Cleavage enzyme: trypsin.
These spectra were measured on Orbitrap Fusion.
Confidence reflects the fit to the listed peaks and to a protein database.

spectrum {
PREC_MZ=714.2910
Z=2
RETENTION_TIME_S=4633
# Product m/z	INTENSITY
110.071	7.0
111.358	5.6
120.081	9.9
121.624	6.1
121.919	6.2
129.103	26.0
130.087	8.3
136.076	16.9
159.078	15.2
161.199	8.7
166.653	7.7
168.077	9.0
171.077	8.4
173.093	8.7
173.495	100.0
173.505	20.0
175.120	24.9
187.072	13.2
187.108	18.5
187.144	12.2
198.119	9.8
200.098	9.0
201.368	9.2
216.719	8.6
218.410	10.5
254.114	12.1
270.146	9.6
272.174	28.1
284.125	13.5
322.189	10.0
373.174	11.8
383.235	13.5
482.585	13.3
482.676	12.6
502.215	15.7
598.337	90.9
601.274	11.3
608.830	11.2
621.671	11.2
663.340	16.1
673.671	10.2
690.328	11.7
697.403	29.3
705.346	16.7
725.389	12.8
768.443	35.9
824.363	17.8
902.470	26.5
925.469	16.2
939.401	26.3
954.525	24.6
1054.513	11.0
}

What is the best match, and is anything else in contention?
DASSQDC[Carboxymethyl]YDIPR - 99%

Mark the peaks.
y2+ (272.174), y7+ (939.401), y1+ (175.120), y6+ (824.363), Y immonium (136.076), y5+ (663.340), a2+ (159.078), b2+ (187.072)

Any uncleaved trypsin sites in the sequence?
No missed cleavages.

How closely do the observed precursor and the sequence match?
Against the calculated m/z of 714.2908, the error is +0.3 ppm.

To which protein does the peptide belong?
GRB2-associated-binding protein 1 (GAB1, Q13480), residues 399 to 410.

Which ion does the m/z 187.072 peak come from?
The peak at m/z 187.072 comes from b2+, that is, the first 2 residues (DA), charge 1+.